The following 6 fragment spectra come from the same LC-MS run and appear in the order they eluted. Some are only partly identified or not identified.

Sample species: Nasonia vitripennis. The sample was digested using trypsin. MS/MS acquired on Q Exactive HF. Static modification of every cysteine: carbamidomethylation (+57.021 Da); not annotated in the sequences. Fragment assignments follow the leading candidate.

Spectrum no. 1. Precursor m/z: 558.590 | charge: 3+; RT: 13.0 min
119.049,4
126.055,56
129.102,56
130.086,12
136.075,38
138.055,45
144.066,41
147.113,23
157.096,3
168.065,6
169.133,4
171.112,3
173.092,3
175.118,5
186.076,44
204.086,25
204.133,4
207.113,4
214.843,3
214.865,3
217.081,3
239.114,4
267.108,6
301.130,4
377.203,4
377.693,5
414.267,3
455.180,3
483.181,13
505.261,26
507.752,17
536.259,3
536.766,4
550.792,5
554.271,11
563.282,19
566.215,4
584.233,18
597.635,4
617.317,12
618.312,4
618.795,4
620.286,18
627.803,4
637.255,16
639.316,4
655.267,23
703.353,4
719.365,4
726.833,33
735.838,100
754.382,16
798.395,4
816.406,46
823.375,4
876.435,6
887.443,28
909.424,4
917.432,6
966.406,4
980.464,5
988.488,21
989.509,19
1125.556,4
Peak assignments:
mz,ion
147.113,y1
377.203,y3
505.261,y5
620.286,y6
719.365,y7
816.406,y8
887.443,y9
988.488,y10
1125.556,y11
563.282,y11++
627.803,y12++
217.081,b2
483.181,b4
584.233,b5
655.267,b6
966.406,b9
129.102,y1-H2O
130.086,y1-NH3
798.395,y8-H2O
554.271,y11-H2O++
618.795,y12-H2O++
566.215,b5-H2O
637.255,b6-H2O
138.055,HexNAc fragment oxonium
144.066,HexNAc fragment oxonium
168.065,HexNAc-2H2O oxonium
186.076,HexNAc-H2O oxonium
204.086,HexNAc oxonium
735.838,Y0++
173.092,TA internal
239.114,HT internal
267.108,EH internal
Putative peptide: SEEHTAPVDGATEK + O-linked sugar of composition HexNAc1 (+203.079 Da) (site open) - probable
Precursor neutral mass: 1672.748 Da

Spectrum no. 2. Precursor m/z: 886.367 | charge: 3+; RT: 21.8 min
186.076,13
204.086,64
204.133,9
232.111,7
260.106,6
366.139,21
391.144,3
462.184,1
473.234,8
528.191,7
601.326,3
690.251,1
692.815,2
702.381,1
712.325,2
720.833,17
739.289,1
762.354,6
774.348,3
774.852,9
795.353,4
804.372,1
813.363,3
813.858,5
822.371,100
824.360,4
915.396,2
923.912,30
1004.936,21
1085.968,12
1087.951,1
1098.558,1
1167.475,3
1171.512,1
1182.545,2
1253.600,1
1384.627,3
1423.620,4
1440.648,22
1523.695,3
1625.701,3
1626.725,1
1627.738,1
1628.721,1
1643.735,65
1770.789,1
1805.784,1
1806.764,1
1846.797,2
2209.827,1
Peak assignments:
mz,ion
204.133,y2
473.234,y5
601.326,y6
702.381,y7
260.106,b2
391.144,b3
462.184,b4
739.289,b6
232.111,a2
186.076,HexNAc-H2O oxonium
204.086,HexNAc oxonium
366.139,HexHexNAc oxonium
528.191,Hex2HexNAc oxonium
720.833,Y0++
822.371,Y1++
923.912,Y2++
1004.936,Y3++
1085.968,Y4++
1440.648,Y0
1643.735,Y1
1846.797,Y2
Putative peptide: CVMAN(HexNAc2Hex5)YTKGPDGK - probable
Elemental formula: C106H173N19O55S2
Theoretical neutral mass: 2656.0766 Da
Explained intensity: 85%
Backbone bonds with an ion: 7 of 12
Precursor neutral mass: 2656.079 Da

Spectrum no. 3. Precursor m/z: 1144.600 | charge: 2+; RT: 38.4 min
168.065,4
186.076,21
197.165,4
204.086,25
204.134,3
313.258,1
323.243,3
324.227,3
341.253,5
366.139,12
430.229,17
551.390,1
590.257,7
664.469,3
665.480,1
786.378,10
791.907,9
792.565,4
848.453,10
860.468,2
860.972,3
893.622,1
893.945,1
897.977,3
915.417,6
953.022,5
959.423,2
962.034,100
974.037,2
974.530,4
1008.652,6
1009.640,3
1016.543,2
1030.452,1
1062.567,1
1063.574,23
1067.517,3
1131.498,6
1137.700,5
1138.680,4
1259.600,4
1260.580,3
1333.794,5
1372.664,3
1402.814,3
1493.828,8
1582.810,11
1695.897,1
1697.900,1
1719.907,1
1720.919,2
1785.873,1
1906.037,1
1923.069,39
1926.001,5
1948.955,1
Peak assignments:
mz,ion
204.134,y2
430.229,y4
590.257,y5
786.378,y7
915.417,y8
1030.452,y9
1131.498,y10
1259.600,y11
1372.664,y12
1582.810,y14
791.907,y14++
1695.897,y15
848.453,y15++
897.977,y16++
341.253,b3
551.390,b5
664.469,b6
792.565,b7
893.622,b8
1008.652,b9
1137.700,b10
1333.794,b12
1493.828,b13
1719.907,b15
860.468,b15++
323.243,b3-H2O
324.227,b3-NH3
313.258,a3
168.065,HexNAc-2H2O oxonium
186.076,HexNAc-H2O oxonium
204.086,HexNAc oxonium
366.139,HexHexNAc oxonium
962.034,Y0++
1063.574,Y1++
1923.069,Y0
860.972,b15++ isotope
1720.919,b15 isotope
Putative peptide: KVLPILKT(O-HexNAc1Hex1)DEPVCPEGK - probable
Elemental formula: C100H170N22O36S
Theoretical neutral mass: 2287.1869 Da
Explained intensity: 88%
Backbone bonds with an ion: 12 of 16
Source protein: Chitin-binding type-2 domain-containing protein (100122740, A0A7M7HDI1)
Species: Nasonia vitripennis
Precursor neutral mass: 2287.185 Da

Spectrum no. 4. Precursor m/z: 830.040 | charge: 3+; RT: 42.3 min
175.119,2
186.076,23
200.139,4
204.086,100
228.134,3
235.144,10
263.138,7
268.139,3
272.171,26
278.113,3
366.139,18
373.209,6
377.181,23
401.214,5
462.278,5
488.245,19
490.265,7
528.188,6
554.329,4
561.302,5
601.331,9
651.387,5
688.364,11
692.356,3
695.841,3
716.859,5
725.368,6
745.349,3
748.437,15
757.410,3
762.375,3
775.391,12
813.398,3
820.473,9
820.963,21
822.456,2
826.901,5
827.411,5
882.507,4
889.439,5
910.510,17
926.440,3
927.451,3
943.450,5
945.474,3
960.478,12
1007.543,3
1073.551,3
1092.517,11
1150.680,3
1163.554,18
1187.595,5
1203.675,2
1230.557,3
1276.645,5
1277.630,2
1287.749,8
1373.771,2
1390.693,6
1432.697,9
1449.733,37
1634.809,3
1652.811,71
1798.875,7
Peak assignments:
mz,ion
175.119,y1
272.171,y2
401.214,y3
488.245,y4
601.331,y5
688.364,y6
775.391,y7
889.439,y8
960.478,y9
1073.551,y10
1187.595,y11
263.138,b2
377.181,b3
490.265,b4
561.302,b5
762.375,b7
943.450,y9-NH3
745.349,b7-NH3
945.474,b9-NH3
235.144,a2
186.076,HexNAc-H2O oxonium
204.086,HexNAc oxonium
366.139,HexHexNAc oxonium
528.188,Hex2HexNAc oxonium
725.368,Y0++
826.901,Y1++
1449.733,Y0
1652.811,Y1
1798.875,Y1+Fuc
200.139,NI-CO internal
228.134,NI internal
278.113,YN internal
Putative peptide: VYNIAN(HexNAc2Hex3Fuc1)SSISEPR - probable
Elemental formula: C102H166N20O51
Theoretical neutral mass: 2487.1011 Da
Explained intensity: 70%
Backbone bonds with an ion: 11 of 12
Source protein: Uncharacterized protein (100120779, A0A7M7G992)
Species: Nasonia vitripennis
Precursor neutral mass: 2487.098 Da

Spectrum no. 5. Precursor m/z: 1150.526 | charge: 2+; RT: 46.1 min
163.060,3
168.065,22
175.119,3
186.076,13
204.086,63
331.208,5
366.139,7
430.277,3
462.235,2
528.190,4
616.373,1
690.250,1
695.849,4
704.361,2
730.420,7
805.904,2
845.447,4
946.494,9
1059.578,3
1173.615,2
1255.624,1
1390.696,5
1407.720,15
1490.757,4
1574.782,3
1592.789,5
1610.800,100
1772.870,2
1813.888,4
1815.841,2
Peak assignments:
mz,ion
175.119,y1
331.208,y3
430.277,y4
616.373,y6
730.420,y7
845.447,y8
946.494,y9
1059.578,y10
1173.615,y11
462.235,b4
168.065,HexNAc-2H2O oxonium
186.076,HexNAc-H2O oxonium
204.086,HexNAc oxonium
366.139,HexHexNAc oxonium
528.190,Hex2HexNAc oxonium
704.361,Y0++
805.904,Y1++
1407.720,Y0
1610.800,Y1
1813.888,Y2
Putative peptide: YAN(HexNAc2Hex3)LTDNSVVGVR - probable
Elemental formula: C94H154N20O46
Theoretical neutral mass: 2299.0326 Da
Explained intensity: 90%
Backbone bonds with an ion: 9 of 12
Source protein: Chitin-binding type-2 domain-containing protein (100120933, A0A7M7QHH9)
Species: Nasonia vitripennis
Precursor neutral mass: 2299.037 Da

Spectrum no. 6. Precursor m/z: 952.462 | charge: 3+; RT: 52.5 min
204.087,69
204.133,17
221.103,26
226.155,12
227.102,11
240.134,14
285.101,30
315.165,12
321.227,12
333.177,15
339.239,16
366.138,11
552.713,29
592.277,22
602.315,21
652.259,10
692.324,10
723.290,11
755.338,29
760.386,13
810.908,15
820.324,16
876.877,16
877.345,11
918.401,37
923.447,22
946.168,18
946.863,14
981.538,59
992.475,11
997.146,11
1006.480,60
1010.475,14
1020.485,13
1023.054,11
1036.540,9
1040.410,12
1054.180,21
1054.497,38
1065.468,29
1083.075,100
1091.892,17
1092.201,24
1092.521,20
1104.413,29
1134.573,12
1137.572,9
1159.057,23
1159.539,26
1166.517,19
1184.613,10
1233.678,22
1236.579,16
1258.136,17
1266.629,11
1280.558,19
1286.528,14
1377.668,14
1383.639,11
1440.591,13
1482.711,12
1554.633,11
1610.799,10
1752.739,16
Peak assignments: none
Putative peptide: unknown
Precursor neutral mass: 2854.364 Da